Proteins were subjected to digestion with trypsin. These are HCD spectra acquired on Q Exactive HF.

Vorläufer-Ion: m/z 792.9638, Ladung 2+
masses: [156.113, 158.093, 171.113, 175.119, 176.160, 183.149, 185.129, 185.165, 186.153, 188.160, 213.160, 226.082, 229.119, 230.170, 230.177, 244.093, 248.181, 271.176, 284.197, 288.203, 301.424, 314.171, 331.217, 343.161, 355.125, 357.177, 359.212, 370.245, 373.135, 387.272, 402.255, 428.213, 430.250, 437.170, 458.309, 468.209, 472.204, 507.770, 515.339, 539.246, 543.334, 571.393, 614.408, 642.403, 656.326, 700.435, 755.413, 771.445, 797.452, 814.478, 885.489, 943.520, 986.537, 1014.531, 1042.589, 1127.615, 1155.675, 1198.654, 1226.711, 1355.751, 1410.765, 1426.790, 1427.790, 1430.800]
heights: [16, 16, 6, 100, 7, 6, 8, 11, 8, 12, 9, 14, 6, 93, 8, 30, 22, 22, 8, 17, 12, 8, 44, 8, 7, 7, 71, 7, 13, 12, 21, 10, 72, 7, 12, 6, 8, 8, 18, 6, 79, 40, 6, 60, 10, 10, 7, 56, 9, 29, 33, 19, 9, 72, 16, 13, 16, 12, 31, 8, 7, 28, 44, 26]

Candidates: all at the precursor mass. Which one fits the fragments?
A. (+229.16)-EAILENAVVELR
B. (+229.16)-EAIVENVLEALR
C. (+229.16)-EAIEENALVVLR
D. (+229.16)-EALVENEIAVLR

D, i.e. (+229.16)-EALVENEIAVLR.

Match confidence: confident, 99%
Assigned peaks: 175.119 = y1; 230.170 = cleaved tag; 543.334 = b3; 1014.531 = b7; 430.250 = b2; 359.212 = b1; 642.403 = b4; 771.445 = b5; 331.217 = a1; 571.393 = y5; 885.489 = b6; 1226.711 = y11; 244.093 = int EN; 814.478 = y7; 271.176 = y2-17; 402.255 = a2; 943.520 = y8; 515.339 = a3; 288.203 = y2; 1042.589 = y9; 1155.675 = y10; 158.093 = y1-17; 226.082 = int EN-18; 1127.615 = b8; 373.135 = int ENE; 387.272 = y3; 458.309 = y4; 1198.654 = b9; 185.165 = int LV-28; 700.435 = y6; 428.213 = int NEIA; 797.452 = y7-17; 213.160 = int LV; 986.537 = a7; 472.204 = int VENE; 185.129 = int AL; 284.197 = int ALV; 343.161 = int VEN; 314.171 = int EIA; 357.177 = int NEI; 355.125 = int ENE-18; 370.245 = y3-17; 171.113 = int AV; 229.119 = int VE; 614.408 = a4